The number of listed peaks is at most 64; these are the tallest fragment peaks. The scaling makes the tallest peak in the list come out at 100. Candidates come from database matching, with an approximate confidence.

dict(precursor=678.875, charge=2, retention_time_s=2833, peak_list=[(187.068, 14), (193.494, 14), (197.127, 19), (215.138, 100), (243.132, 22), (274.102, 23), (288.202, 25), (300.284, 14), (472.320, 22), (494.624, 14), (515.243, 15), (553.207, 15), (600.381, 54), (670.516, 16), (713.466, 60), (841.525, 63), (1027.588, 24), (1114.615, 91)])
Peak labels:
288.202	y2
472.320	y4
600.381	y5
713.466	y6
841.525	y7
1027.588	y9
1114.615	y10
243.132	b2
215.138	a2
274.102	int SGE
Possible identities:
1. EISGEQLQAILR, probability 99%
Mods: none; Formula: C58H101N17O20; Calculated mass: 1355.7409 Da; Share of listed intensity explained: 80%; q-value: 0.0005; Protein: Microtubule-associated protein futsch (maph-1.3, Q18494); Organism: Caenorhabditis elegans

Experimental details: The analysed material came from Caenorhabditis elegans. Proteins were digested with trypsin. Spectra were recorded on Orbitrap Exploris 480 using HCD fragmentation.